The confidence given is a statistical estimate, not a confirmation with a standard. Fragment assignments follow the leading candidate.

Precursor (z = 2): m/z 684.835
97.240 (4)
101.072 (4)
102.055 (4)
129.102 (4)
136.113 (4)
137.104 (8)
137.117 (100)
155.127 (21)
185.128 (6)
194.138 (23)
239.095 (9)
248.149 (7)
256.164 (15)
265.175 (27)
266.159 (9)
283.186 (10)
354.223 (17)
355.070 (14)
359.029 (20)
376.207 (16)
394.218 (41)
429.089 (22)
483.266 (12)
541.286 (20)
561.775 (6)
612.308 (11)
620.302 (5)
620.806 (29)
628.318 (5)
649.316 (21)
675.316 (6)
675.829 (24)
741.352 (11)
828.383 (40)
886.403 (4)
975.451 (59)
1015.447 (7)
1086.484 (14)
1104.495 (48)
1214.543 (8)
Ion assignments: y1 +K[Label:13C(6)15N(2)] 155.13, y2 +Q 283.19, y3 +A 354.22, y4 +E 483.27, y5 +E 612.31, y6 +E 741.35, y7 +S 828.38, y8 +F 975.45, y9 +E 1104.50, y10^2 +K[Label:13C(6)15N(2)] 620.81, y11^2 +G 649.32, b3 +AGK[Label:13C(6)15N(2)] 265.18, b4 +E 394.22, b5 +F 541.29, b6 +S 628.32, b8 +EE 886.40, b9 +E 1015.45, b10 +A 1086.48, b11 +Q 1214.54, y1-H2O 137.12, y2-NH3 266.16, b3-NH3 248.15, b4-H2O 376.21, a2 101.07, precursor-H2O^2 675.83, int. GK[Label:13C(6)15N(2)] 194.14, immonium E 102.06
Matches:
* AGK[Label:13C(6)15N(2)]EFSEEEAQK[Label:13C(6)15N(2)]	confident, 99%
PTMs: a heavy SILAC label on K3 and a heavy SILAC label on K12; Monoisotopic mass: 1367.6540 Da; Share of listed intensity explained: 83%; Protein: Probable methylcrotonoyl-CoA carboxylase beta chain, mitochondrial (Mccc2, Q9V9A7); Species: Drosophila melanogaster; Precursor neutral mass: 1367.655 Da; Order not fixed by the main ion series: none

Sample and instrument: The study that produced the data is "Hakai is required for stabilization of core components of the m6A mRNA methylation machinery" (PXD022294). Sample origin: Drosophila melanogaster. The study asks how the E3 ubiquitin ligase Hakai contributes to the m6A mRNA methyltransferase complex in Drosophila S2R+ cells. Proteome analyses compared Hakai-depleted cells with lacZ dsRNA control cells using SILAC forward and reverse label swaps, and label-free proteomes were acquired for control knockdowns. Sample details: strain: S2R+; material: cells; silac mix: Hakai knockdown (heavy) vs lacZ control knockdown (light), forward. The digest was prepared with trypsin. Recorded with HCD fragmentation (instrument: Q Exactive Plus).